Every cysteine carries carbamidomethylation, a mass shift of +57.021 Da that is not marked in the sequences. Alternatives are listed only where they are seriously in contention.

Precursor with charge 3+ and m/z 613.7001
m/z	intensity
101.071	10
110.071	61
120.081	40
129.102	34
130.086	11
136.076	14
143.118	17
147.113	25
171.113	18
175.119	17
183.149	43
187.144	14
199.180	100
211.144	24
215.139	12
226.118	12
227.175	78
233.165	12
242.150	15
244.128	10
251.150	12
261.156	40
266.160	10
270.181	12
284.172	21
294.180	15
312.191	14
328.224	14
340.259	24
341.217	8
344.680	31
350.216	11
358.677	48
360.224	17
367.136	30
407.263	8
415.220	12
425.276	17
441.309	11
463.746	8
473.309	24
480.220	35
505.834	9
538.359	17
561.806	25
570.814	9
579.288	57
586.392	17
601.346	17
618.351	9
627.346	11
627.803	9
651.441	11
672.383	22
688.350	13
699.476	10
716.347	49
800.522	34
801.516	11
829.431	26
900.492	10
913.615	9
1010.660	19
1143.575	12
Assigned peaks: y1 +K at 147.11; y2 +N at 261.16; y3 +V at 360.22; y4 +L at 473.31; y5 +I at 586.39; y6 +L at 699.48; y7 +T at 800.52; y8 +L at 913.62; y9 +P at 1010.66; y9(2+) at 505.83; b3 +DNH at 367.14; b4 +L at 480.22; b5 +V at 579.29; b6 +H at 716.35; b6(2+) at 358.68; b7 +L at 829.43; b7(2+) at 415.22; b8(2+) +P at 463.75; b10(2+) +LT at 570.81; y1-18 at 129.10; y1-17 at 130.09; y2-17 at 244.13; b10-18(2+) at 561.81; b11-18(2+) at 618.35; a6 at 688.35; LP-28 internal at 183.15; LT-28 internal at 187.14; LI-28 internal at 199.18; LP internal at 211.14; LT internal at 215.14; LI internal at 227.18; HL internal at 251.15; PLT-18 internal at 294.18; PLT internal at 312.19; LTL internal at 328.22; LIL internal at 340.26; HLV internal at 350.22; LPLT internal at 425.28; LTLI internal at 441.31; PLTLI internal at 538.36; PLTLIL internal at 651.44; imm. H at 110.07
Potential peptides:
* DNHLVHLPLTLILVNK 0.99
Chemical formula: C85H143N23O22; Theoretical neutral mass: 1838.0778 Da; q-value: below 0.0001; From protein: Rho GTPase-activating protein 35 (ARHGAP35, Q9NRY4); Protein positions: 690-705; Protein's organism: Homo sapiens

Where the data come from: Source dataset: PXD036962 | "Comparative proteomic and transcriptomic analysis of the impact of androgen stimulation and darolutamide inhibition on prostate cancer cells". Sample from Homo sapiens. The proteins underwent trypsin digestion. Precursors were fragmented using HCD; instrument: Q Exactive Plus.